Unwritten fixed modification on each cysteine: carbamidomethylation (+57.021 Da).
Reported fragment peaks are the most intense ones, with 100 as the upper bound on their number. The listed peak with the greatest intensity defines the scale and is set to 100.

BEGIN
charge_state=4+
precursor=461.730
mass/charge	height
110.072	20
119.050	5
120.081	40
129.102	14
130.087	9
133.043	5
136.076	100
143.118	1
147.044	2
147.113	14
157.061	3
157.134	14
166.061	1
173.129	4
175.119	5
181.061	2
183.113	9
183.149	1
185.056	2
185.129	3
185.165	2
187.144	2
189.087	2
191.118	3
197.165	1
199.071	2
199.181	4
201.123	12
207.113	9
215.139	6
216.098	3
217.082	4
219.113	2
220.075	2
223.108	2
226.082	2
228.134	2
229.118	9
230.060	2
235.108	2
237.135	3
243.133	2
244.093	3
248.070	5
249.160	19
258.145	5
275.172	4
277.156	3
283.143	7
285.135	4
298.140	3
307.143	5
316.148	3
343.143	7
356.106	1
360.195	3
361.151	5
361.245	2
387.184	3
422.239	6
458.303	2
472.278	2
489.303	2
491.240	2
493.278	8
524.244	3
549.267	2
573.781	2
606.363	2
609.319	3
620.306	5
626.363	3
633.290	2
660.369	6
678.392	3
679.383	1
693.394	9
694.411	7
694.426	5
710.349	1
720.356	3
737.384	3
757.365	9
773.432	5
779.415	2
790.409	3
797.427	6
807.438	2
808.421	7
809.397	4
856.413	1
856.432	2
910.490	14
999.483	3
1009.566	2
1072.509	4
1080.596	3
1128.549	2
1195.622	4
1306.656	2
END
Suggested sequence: YLNEEDAVHFHQTLK (confidence 0.99)
Modified residues: none
Molecular formula: C83H122N22O26
Theoretical neutral mass: 1842.8901 Da
Matched intensity: 50%
Bond coverage: 10 of 14
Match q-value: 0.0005
Observed mass: 1842.891 Da
Fragment matches:
110.072 → immonium H
120.081 → immonium F
129.102 → y1-H2O
130.087 → y1-NH3
136.076 → immonium Y
147.113 → y1
187.144 → internal TL-CO
215.139 → internal TL
216.098 → internal NE-CO
226.082 → internal NE-H2O
228.134 → internal LN
237.135 → internal VH
244.093 → internal NE
249.160 → a2
277.156 → b2
285.135 → internal HF
361.245 → y3
472.278 → y4-NH3
489.303 → y4
626.363 → y5
773.432 → y6
910.490 → y7
1009.566 → y8
1080.596 → y9
1195.622 → y10
1306.656 → y11-H2O

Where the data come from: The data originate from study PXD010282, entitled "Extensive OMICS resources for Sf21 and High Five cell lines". Organisms in this study: Spodoptera frugiperda and Trichoplusia ni. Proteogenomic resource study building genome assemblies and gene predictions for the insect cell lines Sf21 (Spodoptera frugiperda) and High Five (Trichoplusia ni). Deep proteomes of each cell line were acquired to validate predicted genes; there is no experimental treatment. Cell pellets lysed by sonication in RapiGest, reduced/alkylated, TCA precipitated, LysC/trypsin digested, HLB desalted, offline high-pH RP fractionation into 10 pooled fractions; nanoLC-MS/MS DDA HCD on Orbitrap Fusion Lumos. Sample conditions: strain: Sf21; material: cells; extract: tryptic peptides, high pH reversed-phase prefractionated; method: MaxQuant Andromeda peak list, HCD FTMS. Proteins were cut into peptides with trypsin. The software merged each recognised isotope cluster into one peak at charge 1.